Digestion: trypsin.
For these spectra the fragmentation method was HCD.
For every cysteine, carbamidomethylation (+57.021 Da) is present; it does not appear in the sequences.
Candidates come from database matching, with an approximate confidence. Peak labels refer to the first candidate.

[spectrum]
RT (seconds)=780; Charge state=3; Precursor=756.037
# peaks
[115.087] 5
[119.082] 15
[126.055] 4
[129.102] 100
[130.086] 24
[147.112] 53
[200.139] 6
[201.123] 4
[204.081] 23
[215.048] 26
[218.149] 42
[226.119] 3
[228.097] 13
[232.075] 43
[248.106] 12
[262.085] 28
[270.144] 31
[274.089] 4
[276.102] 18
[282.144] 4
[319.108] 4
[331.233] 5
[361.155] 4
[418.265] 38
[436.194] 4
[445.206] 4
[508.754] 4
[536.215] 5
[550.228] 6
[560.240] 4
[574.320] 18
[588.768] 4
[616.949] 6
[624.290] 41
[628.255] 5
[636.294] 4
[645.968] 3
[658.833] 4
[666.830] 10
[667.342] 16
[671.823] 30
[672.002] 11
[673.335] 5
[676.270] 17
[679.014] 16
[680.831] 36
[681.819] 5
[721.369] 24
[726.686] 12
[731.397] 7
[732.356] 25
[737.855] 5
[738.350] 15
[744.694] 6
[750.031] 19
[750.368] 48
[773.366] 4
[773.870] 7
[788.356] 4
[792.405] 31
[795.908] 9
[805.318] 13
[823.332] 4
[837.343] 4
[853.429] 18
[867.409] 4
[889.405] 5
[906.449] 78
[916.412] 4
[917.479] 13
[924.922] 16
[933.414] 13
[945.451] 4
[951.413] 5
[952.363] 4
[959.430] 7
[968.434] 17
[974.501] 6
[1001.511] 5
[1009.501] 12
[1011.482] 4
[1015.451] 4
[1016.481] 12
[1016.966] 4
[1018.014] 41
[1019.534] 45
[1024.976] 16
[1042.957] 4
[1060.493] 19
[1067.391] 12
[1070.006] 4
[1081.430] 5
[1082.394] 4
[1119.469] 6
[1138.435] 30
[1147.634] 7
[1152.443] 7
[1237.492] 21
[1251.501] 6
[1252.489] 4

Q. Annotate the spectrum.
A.
m/z 147.112: y1+
m/z 218.149: y2+
m/z 331.233: y3+
m/z 418.265: y4+
m/z 721.369: y7+
m/z 792.405: y8+
m/z 906.449: y9+
m/z 1019.534: y10+
m/z 1147.634: y11+
m/z 574.320: y11++
m/z 667.342: y13++
m/z 731.397: y14++
m/z 795.908: y15++
m/z 853.429: y16++
m/z 917.479: y17++
m/z 974.501: y18++
m/z 1018.014: y19++
m/z 679.014: y19+++
m/z 732.356: y20+++
m/z 232.075: b2+
m/z 319.108: b3+
m/z 676.270: b6+
m/z 805.318: b7+
m/z 933.414: b8+
m/z 1119.469: b10+
m/z 560.240: b10++
m/z 624.290: b11++
m/z 680.831: b12++
m/z 737.855: b13++
m/z 773.366: b14++
m/z 867.409: b16++
m/z 924.922: b17++
m/z 968.434: b18++
m/z 1024.976: b19++
m/z 1060.493: b20++
m/z 129.102: y1-H2O+
m/z 130.086: y1-NH3+
m/z 200.139: y2-H2O+
m/z 201.123: y2-NH3+
m/z 1001.511: y10-H2O+
m/z 658.833: y13-NH3++
m/z 1009.501: y19-NH3++
m/z 671.823: b12-H2O++
m/z 916.412: b17-NH3++
m/z 959.430: b18-H2O++
m/z 1016.481: b19-NH3++
m/z 204.081: a2+
m/z 750.031: precursor-H2O+++
m/z 750.368: precursor-NH3+++
m/z 445.206: internal-SNKD
m/z 773.870: b14++ isotope

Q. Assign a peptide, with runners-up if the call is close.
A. ACSNKDEKGEKINASTDSLAK
Confidence in the match: 99%